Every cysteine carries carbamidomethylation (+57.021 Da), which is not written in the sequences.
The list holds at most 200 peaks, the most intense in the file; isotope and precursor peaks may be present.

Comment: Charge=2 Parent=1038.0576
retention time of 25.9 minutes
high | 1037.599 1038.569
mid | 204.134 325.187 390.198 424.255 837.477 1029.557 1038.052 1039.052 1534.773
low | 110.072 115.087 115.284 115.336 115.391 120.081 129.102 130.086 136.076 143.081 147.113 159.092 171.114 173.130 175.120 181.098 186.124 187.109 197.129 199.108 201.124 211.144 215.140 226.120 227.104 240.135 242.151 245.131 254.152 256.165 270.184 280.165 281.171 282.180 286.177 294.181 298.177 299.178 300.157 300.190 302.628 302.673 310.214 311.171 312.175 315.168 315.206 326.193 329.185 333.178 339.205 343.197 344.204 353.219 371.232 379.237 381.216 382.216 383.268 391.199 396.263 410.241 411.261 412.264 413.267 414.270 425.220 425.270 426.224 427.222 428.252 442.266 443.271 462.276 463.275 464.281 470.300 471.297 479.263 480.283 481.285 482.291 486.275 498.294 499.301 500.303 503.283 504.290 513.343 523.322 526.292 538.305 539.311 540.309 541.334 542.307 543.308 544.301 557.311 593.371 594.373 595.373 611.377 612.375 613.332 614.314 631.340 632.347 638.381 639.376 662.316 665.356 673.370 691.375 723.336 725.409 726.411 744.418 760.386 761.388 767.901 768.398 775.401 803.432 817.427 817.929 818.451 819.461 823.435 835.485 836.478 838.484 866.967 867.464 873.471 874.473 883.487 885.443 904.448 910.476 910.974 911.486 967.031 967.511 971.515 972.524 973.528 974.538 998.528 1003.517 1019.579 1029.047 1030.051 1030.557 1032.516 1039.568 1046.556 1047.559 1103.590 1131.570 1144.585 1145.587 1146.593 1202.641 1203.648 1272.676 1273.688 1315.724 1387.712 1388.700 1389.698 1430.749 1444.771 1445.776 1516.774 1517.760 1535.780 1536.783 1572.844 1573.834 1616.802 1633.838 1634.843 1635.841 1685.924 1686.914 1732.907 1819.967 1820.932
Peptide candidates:
- AALSVVFDKDGVLEQIGEGK (99%)
Mods: none | Calculated monoisotopic mass: 2074.0946 Da | Precursor error: +2.9 ppm | Matched intensity: 47% | Cleavages seen: 18 of 19 | Source protein: 6-phosphogluconate dehydrogenase NADP-binding domain-containing protein (LOC100821332, I1IAM3) | Protein's organism: Brachypodium distachyon | Precursor neutral mass: 2074.101 Da | Residues whose order the peaks leave open: none
Matched peaks:
115.087 → a2
120.081 → Imm-F
129.102 → y1-H2O
130.086 → y1-NH3
143.081 → b2
147.113 → y1
171.114 → int. IG
173.130 → int. LS-CO
186.124 → y2-H2O
187.109 → y2-NH3
201.124 → int. LS
204.134 → y2
242.151 → int. QI
256.165 → b3
270.184 → int. GVL
282.180 → int. LSV-H2O
286.177 → int. SVV
300.157 → int. IGE
300.190 → int. LSV
315.168 → y3-H2O
315.206 → a4
325.187 → b4-H2O
326.193 → b4-H2O iso1
333.178 → y3
343.197 → b4
344.204 → b4 iso1
371.232 → int. ALSV
390.198 → y4
391.199 → int. FDK
414.270 → a5
424.255 → b5-H2O
442.266 → b5
443.271 → b5 iso1
503.283 → y5
504.290 → y5 iso1
513.343 → a6
523.322 → b6-H2O
541.334 → b6
613.332 → y6-H2O
614.314 → y6-NH3
631.340 → y6
632.347 → y6 iso1
760.386 → y7
761.388 → y7 iso1
767.901 → y14²⁺
768.398 → y14²⁺ iso1
803.432 → b8
817.427 → y15²⁺
817.929 → y15²⁺ iso1
866.967 → y16²⁺
867.464 → y16²⁺ iso1
873.471 → y8
874.473 → y8 iso1
910.476 → y17²⁺
910.974 → y17²⁺ iso1
972.524 → y9
1029.047 → precursor-H2O²⁺
1029.557 → y10
1030.557 → y10 iso1
1038.052 → precursor²⁺
1046.556 → b10
1047.559 → b10 iso1
1144.585 → y11
1145.587 → y11 iso1
1146.593 → y11 iso2
1202.641 → b12
1203.648 → b12 iso1
1272.676 → y12
1273.688 → y12 iso1
1315.724 → b13
1387.712 → y13
1444.771 → b14
1445.776 → b14 iso1
1516.774 → y14-H2O
1517.760 → y14-NH3
1534.773 → y14
1535.780 → y14 iso1
1536.783 → y14 iso2
1572.844 → b15
1573.834 → b15 iso1
1616.802 → y15-NH3
1633.838 → y15
1634.843 → y15 iso1
1635.841 → y15 iso2
1685.924 → b16
1686.914 → b16 iso1
1732.907 → y16
1819.967 → y17

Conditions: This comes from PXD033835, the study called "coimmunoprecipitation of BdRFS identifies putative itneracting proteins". Material from Brachypodium distachyon was analysed. Conditions of this sample: material: leaf; health: healthy; extract: co-immunoprecipitation eluate, in-gel trypsin digest. The digestion used trypsin. Recorded with HCD fragmentation (instrument: Q Exactive HF).